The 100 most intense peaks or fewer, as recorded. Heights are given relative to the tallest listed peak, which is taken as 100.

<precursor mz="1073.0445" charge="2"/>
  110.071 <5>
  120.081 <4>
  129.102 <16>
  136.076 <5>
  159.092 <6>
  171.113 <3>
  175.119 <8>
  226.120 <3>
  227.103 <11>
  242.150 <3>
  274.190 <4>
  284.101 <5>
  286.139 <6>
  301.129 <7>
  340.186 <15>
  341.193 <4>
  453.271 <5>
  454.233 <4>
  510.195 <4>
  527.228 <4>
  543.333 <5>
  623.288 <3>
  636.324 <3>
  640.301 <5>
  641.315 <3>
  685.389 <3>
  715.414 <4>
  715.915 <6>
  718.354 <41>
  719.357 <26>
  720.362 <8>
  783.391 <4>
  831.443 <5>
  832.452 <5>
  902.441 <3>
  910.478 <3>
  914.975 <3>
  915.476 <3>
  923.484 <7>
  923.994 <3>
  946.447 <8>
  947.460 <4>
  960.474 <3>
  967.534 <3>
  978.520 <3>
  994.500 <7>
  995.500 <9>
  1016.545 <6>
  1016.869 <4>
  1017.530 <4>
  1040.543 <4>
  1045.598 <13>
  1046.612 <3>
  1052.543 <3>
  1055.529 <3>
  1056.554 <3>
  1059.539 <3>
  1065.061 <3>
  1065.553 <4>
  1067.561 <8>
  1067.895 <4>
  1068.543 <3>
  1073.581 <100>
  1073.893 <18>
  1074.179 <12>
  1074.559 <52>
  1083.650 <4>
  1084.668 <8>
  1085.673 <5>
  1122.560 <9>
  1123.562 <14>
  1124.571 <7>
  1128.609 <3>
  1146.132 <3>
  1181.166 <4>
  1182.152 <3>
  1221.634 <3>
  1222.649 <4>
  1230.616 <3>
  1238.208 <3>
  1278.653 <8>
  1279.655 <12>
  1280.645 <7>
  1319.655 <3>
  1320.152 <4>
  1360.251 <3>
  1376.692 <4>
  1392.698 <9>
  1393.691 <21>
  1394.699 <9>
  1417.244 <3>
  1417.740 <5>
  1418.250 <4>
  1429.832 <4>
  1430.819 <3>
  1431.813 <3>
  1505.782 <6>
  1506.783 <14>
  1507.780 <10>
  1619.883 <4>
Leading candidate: WNPEIINGVQYIPMSEVR [99%]
Modifications: none; Calculated monoisotopic mass: 2144.0725 Da; Bond coverage: 12 of 17; Taxon: Akkermansia muciniphila
Peak identities: 175.119 -> y1 | 274.190 -> y2 | 718.354 -> y6 | 831.443 -> y7 | 994.500 -> y8 | 1122.560 -> y9 | 1221.634 -> y10 | 1278.653 -> y11 | 1392.698 -> y12 | 1505.782 -> y13 | 301.129 -> b2 | 527.228 -> b4 | 640.301 -> b5 | 284.101 -> b2-NH3 | 510.195 -> b4-NH3 | 623.288 -> b5-NH3 | 1506.783 -> b13-H2O | 340.186 -> int. PEI | 453.271 -> int. PEII | 454.233 -> int. NPEI | 136.076 -> immonium Y | 159.092 -> immonium W | 341.193 -> int. PEI 13C | 719.357 -> y6 13C | 720.362 -> y6 13C2 | 832.452 -> y7 13C | 1279.655 -> y11 13C | 1507.780 -> b13-H2O 13C

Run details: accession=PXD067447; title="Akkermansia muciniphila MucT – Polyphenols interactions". In terms of species, the sample is from Akkermansia muciniphila ATCC BAA-835. Recorded for this sample: strain: MucT (ATCC BAA-835); material: cells; medium: basal medium; treatment: vehicle control; time: 21 h. Protease used: trypsin. Measured on Orbitrap Exploris 480 (HCD).